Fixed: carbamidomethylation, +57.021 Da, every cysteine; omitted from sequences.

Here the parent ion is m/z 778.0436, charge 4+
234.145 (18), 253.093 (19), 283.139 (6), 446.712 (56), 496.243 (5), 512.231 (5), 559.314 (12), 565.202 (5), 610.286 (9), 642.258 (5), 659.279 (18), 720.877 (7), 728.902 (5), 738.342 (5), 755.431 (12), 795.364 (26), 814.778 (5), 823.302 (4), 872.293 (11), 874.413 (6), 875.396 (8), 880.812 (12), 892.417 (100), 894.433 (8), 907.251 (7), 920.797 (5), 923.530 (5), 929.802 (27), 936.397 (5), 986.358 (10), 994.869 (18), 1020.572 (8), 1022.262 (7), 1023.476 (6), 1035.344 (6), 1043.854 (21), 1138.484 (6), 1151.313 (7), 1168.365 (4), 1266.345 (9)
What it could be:
* DHNS[Phospho]EDEDEDKYADDIDMPGQNFDSK (confidence 0.99)
Elemental formula: C123H178N33O58PS
Calculated mass: 3108.1452 Da
Error: +0.0 ppm
Matched intensity: 86%
Bond coverage: 16 of 25
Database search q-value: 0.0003
Protein match: Pre-mRNA-splicing factor SLU7 (SLU7, O95391)
Protein positions: 232-257
Taxon: Homo sapiens
Precursor neutral mass: 3108.145 Da
Order not shown by the fragments: D1-H2, N3-E7, K11-A13, F23-D24, S25-K26
Annotation:
mz,ion
234.145,y2
496.243,y4
610.286,y5
738.342,y6
795.364,y7
892.417,y8
446.712,y8++
512.231,y9++
1138.484,y10
253.093,b2
907.251,b7
1022.262,b8
1151.313,b9
1266.345,b10
814.778,b13++
872.293,b14++
929.802,b15++
986.358,b16++
1043.854,b17++
874.413,y8-H2O
875.396,y8-NH3
565.202,b5-H3PO4
1168.365,b10-H3PO4
823.302,b14-H3PO4++
880.812,b15-H3PO4++
920.797,b15-H2O++
994.869,b17-H3PO4++
1035.344,b17-NH3++
283.139,int PGQ
659.279,int PGQNFD

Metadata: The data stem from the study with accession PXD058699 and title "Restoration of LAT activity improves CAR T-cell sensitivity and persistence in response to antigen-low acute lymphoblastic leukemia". Material from Homo sapiens was analysed. The sample: strain: Jurkat (CD22BBz CAR clone) co-incubated with NALM6; material: cells; time: 15 min co-incubation; extract: phosphopeptides (TiO2 and Fe-NTA enrichment); fraction: high pH fraction 5. Proteolysis was carried out with trypsin. Fragmentation by HCD; spectra measured on Q Exactive HF-X.